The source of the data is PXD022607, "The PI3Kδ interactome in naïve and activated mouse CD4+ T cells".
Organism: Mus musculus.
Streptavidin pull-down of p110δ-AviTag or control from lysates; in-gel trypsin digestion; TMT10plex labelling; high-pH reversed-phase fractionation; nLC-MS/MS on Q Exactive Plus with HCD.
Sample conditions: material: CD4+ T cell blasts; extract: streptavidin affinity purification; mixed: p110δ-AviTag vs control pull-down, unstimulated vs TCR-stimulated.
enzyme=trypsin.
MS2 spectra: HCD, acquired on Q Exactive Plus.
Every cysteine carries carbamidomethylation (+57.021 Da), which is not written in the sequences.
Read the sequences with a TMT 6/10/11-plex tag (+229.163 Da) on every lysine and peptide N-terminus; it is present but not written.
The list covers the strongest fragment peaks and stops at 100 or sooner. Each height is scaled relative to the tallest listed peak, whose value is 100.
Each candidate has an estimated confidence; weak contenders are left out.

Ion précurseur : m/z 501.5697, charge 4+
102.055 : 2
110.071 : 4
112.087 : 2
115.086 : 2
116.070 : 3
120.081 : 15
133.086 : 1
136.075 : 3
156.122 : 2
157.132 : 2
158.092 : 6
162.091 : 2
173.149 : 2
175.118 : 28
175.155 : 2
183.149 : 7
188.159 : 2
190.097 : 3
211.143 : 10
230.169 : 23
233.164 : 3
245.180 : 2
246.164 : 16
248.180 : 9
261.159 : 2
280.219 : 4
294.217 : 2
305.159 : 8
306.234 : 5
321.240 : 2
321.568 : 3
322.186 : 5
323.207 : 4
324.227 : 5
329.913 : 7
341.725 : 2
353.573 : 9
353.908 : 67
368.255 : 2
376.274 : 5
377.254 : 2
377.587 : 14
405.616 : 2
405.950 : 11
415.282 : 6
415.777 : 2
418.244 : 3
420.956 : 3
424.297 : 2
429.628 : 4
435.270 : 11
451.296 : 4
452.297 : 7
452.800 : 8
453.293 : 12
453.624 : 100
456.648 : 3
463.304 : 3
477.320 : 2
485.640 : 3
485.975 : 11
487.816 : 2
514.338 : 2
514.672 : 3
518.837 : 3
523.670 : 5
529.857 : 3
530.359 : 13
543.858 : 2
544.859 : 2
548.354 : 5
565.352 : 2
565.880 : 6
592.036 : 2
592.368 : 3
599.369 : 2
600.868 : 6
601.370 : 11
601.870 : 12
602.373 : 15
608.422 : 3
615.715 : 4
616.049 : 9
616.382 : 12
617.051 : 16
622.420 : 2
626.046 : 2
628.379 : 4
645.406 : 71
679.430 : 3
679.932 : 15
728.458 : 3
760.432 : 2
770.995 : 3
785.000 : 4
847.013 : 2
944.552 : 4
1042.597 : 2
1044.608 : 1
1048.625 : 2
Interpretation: KKDAIDPLLFR
Match confidence: firm
Chemical formula: C85[13C]12H162N19[15N]3O22; Calculated mass: 2002.2548 Da; Backbone bonds with an ion: 9 of 10; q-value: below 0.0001; Source protein: Bromodomain adjacent to zinc finger domain protein 1A (Baz1a, O88379); Residues: 181-191; Protein's organism: Mus musculus; Precursor neutral mass: 2002.250 Da; Order not fixed by the main ion series: K2-D3
Marked peaks: 453.624 b6³⁺, 645.406 y5, 353.908 b3³⁺, 175.118 y1, 230.169 cleaved tag, 120.081 imm(F), 679.932 b6²⁺, 377.587 b4³⁺, 530.359 b3²⁺, 485.975 b7³⁺, 435.270 y3, 211.143 internal-PL, 305.159 y2-NH3, 183.149 internal-PL-CO, 158.092 y1-NH3, 415.282 b5³⁺, 565.880 b4²⁺, 324.227 internal-PLL, 548.354 y4, 322.186 y2, 523.670 b8³⁺, 323.207 y5²⁺, 785.000 b8²⁺, 628.379 y5-NH3, 944.552 y8, 233.164 internal-LF-CO, 728.458 b7²⁺, 418.244 y3-NH3, 622.420 b5²⁺, 261.159 internal-LF, 112.087 imm(R-NH3), 294.217 b1²⁺, 760.432 y6